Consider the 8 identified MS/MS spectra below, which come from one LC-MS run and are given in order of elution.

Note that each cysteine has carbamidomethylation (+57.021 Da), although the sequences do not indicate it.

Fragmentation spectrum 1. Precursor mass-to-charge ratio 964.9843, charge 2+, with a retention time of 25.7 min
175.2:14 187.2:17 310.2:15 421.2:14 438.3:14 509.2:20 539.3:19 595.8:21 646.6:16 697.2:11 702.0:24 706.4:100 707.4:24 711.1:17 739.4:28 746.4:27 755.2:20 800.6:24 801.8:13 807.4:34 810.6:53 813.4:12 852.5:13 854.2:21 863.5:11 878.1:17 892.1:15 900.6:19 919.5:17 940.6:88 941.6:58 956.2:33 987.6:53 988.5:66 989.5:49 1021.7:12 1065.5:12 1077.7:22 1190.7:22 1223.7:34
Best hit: TLYGRDPHHITEAQYK
Certainty: almost certain
Lower-ranked matches: none close
Protein: Imidazoleglycerol-phosphate dehydratase (hisB, A0QX83)
Protein positions: 165-180
Taxon: Mycolicibacterium smegmatis
Ions assigned: 310.2 (y2 +YK), 438.3 (y3 +Q), 509.2 (y4 +A), 739.4 (y6 +TE), 852.5 (y7 +I), 989.5 (y8 +H), 1223.7 (y10 +PH), 706.4 (b6), 940.6 (b8 +PH), 1077.7 (b9 +H), 539.3 (b9(2+)), 1190.7 (b10 +I), 646.6 (b11(2+) +T), 711.1 (b12(2+) +E), 810.6 (b14(2+) +AQ), 892.1 (b15(2+) +Y), 421.2 (y3-NH3), 187.2 (a2), 956.2 (precursor-H2O(2+)), 707.4 (b6+i), 941.6 (b8+i)

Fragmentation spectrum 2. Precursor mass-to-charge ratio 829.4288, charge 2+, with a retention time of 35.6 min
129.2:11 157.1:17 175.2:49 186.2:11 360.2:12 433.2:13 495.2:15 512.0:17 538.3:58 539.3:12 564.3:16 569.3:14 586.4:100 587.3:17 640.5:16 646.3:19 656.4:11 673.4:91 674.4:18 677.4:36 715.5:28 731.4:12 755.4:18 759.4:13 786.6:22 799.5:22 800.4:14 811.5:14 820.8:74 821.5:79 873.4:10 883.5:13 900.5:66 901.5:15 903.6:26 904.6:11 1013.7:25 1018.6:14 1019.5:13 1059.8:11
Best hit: RPTAVDDATLAATAER
Certainty: highly likely
Lower-ranked matches: none close
Protein: DNA 3'-5' helicase (MSMEI_5776, I7GFW3)
Protein positions: 486-501
Taxon: Mycolicibacterium smegmatis
Ions assigned: 175.2 (y1 +R), 731.4 (y7), 903.6 (y9 +AT), 1018.6 (y10 +D), 640.5 (b6), 755.4 (b7 +D), 157.1 (y1-H2O), 129.2 (a1), 820.8 (precursor-H2O(2+)), 904.6 (y9+i)

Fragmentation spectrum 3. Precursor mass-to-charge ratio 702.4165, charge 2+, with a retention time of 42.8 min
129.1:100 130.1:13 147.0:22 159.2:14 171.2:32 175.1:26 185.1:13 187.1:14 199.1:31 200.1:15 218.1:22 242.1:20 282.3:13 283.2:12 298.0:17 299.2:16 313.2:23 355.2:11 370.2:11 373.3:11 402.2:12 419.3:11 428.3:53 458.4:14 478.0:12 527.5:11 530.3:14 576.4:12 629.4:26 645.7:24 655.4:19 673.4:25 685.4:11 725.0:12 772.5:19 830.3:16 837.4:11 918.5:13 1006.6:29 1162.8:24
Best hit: IKGVSFVGSTPIAK
Certainty: almost certain
Lower-ranked matches: none close
Protein: methylmalonate-semialdehyde dehydrogenase (CoA acylating) (MSMEI_2387, I7FBH2)
Protein positions: 219-232
Taxon: Mycolicibacterium smegmatis
Ions assigned: 147.0 (y1 +K), 218.1 (y2 +A), 428.3 (y4 +PI), 673.4 (y7 +GST), 772.5 (y8 +V), 1006.6 (y10 +SF), 1162.8 (y12 +GV), 242.1 (b2 +IK), 299.2 (b3 +G), 629.4 (b13(2+)), 129.1 (y1-H2O), 313.2 (y3-H2O), 655.4 (y7-H2O), 282.3 (b3-NH3), 370.2 (a4)

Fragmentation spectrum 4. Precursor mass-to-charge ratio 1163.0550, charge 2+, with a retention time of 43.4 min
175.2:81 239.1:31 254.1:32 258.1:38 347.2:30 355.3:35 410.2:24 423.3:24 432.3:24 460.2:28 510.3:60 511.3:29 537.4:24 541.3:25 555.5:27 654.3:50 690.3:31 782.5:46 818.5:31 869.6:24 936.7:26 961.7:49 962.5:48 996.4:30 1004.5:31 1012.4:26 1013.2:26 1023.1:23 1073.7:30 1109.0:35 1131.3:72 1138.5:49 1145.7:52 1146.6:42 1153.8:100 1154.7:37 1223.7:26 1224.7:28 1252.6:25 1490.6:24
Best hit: LGTTTVYVTHDQTEAM[Oxidation]TLGDR
Certainty: highly likely
Lower-ranked matches: none close
Protein: Trehalose import ATP-binding protein SugC (sugC, I7FJ82)
Protein positions: 188-208
Taxon: Mycolicibacterium smegmatis
Ions assigned: 175.2 (y1 +R), 347.2 (y3 +GD), 460.2 (y4 +L), 1252.6 (y11), 1490.6 (y13 +TH), 936.7 (b9), 1073.7 (b10 +H), 537.4 (b10(2+)), 254.1 (b3-H2O), 355.3 (b4-H2O), 555.5 (b6-H2O), 1153.8 (precursor-H2O(2+))

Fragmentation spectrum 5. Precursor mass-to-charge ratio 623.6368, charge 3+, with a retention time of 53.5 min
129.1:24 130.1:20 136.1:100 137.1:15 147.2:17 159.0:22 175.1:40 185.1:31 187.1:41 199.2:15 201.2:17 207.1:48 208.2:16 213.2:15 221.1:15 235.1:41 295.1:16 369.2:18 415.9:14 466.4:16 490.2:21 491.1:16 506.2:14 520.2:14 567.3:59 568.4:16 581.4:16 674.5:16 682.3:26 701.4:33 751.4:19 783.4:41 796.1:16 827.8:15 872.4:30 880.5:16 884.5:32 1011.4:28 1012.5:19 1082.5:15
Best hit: VAHCLYAGLTTDTGSFR
Certainty: almost certain
Lower-ranked matches: none close
Ions assigned: 175.1 (y1 +R), 466.4 (y4 +GSF), 567.3 (y5 +T), 682.3 (y6 +D), 783.4 (y7 +T), 884.5 (y8 +T), 701.4 (y13(2+)), 581.4 (b5), 872.4 (b8 +YAG), 490.2 (y9-H2O(2+)), 136.1 (immonium Y), 568.4 (y5+i)

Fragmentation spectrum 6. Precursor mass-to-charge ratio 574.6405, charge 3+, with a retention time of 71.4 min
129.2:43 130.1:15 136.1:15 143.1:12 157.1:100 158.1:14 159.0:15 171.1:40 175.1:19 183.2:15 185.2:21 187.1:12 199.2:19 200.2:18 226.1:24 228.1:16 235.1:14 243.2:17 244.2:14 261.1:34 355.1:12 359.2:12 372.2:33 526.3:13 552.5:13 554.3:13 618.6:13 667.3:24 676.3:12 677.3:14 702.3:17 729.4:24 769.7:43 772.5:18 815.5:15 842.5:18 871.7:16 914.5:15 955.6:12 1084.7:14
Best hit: AIGEDDHLVGLVLENK
Certainty: highly likely
Lower-ranked matches: none close
Ions assigned: 261.1 (y2 +NK), 772.5 (y7), 871.7 (y8 +V), 676.3 (y12(2+)), 769.7 (y14(2+) +GE), 185.2 (b2 +AI), 129.2 (y1-H2O), 243.2 (y2-H2O), 372.2 (y3-H2O), 157.1 (a2), 667.3 (b13(2+) or y12-H2O(2+))

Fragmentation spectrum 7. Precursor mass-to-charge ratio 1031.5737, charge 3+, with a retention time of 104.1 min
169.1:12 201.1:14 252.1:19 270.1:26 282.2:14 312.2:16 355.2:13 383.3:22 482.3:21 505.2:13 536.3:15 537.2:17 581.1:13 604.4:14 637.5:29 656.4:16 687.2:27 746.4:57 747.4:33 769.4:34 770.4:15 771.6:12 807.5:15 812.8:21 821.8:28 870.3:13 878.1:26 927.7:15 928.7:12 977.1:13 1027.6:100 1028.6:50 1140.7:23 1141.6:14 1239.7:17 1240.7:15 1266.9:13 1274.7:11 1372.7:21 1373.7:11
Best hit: AELADRLPPYM[Oxidation]VPTAIVVLPALPLTSSNK
Certainty: almost certain
Lower-ranked matches: none close
Ions assigned: 536.3 (y5), 746.4 (y7 +PL), 1027.6 (y10 +PAL), 1140.7 (y11 +L), 1239.7 (y12 +V), 812.8 (y16(2+)), 201.1 (b2 +AE), 656.4 (b6), 769.4 (b7 +L), 637.5 (b11(2+)), 1372.7 (b12 +V), 687.2 (b12(2+)), 821.8 (b15(2+) +PTA), 878.1 (b16(2+) +I), 927.7 (b17(2+) +V), 977.1 (b18(2+) +V), 482.3 (b9(2+) or b5-H2O), 747.4 (y7+i), 770.4 (b7+i), 1028.6 (y10+i), 1141.6 (y11+i), 1240.7 (y12+i), 1373.7 (b12+i)

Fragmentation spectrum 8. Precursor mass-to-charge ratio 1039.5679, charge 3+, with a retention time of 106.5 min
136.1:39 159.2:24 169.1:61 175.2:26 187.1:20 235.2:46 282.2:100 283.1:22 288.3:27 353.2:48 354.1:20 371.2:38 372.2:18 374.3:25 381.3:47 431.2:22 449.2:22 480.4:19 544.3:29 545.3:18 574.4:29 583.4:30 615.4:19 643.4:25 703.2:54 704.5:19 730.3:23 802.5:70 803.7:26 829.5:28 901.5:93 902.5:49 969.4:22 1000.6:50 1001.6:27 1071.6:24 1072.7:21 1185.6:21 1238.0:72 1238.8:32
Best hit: VYPALVPLTHPLAAVNGAFNAVVVEAEAAGR
Certainty: highly likely
Lower-ranked matches: none close
Protein: Homoserine dehydrogenase (MSMEG_4957, A0R221)
Protein positions: 268-298
Taxon: Mycolicibacterium smegmatis
Ions assigned: 175.2 (y1 +R), 374.3 (y4 +AAG), 574.4 (y6 +AE), 703.2 (y7 +E), 802.5 (y8 +V), 901.5 (y9 +V), 1000.6 (y10 +V), 1071.6 (y11 +A), 1185.6 (y12 +N), 1238.0 (y25(2+)), 431.2 (b4), 544.3 (b5 +L), 643.4 (b6 +V), 829.5 (b16(2+)), 235.2 (a2), 615.4 (a6), 136.1 (immonium Y), 803.7 (y8+i), 902.5 (y9+i), 1001.6 (y10+i), 1072.7 (y11+i)

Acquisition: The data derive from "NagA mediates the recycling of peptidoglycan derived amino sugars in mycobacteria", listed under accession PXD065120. The sample material stems from Mycolicibacterium smegmatis. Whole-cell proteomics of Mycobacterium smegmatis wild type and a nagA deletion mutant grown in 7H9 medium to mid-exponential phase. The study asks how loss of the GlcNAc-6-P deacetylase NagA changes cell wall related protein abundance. Conditions of this sample: material: whole cells; medium: Middlebrook 7H9; time: mid-exponential phase (OD600 0.8); genotype: wild type. The digesting enzyme was trypsin. Mass spectrometer used: Orbitrap Fusion. Fragment m/z values are accurate only to about 0.5.